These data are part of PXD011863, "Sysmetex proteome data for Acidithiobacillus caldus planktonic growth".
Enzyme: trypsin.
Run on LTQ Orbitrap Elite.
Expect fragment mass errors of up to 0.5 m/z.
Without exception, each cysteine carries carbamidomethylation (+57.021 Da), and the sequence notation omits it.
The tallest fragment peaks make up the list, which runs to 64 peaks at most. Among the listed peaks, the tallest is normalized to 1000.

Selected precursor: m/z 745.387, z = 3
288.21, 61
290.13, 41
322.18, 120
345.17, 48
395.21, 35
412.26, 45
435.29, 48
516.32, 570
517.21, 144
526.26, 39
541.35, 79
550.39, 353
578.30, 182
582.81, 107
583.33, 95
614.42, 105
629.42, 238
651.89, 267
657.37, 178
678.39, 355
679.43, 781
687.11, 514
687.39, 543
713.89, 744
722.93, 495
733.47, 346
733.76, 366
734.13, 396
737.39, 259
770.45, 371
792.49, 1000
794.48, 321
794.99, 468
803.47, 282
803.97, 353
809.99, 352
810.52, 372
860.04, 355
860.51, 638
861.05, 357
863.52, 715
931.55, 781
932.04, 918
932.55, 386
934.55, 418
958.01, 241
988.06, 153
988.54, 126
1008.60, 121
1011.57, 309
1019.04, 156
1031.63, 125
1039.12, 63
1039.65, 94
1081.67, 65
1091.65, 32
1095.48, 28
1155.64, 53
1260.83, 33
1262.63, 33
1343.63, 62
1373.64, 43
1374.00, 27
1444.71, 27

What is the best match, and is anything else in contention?
ASTLGWIDLLRESYIPEDR
ID confidence: confident, 99%

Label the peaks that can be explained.
290.13 y2 | 345.17 a4 | 412.26 b5-H2O | 516.32 y4 | 517.21 y4 13C | 582.81 y9^2+ | 629.42 y5 | 678.39 b12^2+ | 792.49 y6 | 803.47 b14^2+ | 809.99 y13^2+ | 860.04 b15^2+ | 931.55 y15^2+ | 988.06 y16^2+ | 1008.60 y8 | 1373.64 y11-NH3

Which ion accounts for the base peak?
The ion y6 gives the peak at m/z 792.49; it corresponds to the last 6 residues (YIPEDR), charge 1+.